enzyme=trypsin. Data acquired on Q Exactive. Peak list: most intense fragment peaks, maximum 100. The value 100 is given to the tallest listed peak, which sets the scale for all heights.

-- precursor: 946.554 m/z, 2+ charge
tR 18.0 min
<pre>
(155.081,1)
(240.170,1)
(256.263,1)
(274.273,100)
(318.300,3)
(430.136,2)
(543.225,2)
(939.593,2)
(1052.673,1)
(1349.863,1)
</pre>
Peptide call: (fo)-SC(cam)PGIILALPILGITIGR 0.40
Precursor neutral mass: 1891.093 Da
Fragment ions:
430.136,b4
543.225,b5
939.593,y9
1052.673,y10
1349.863,y13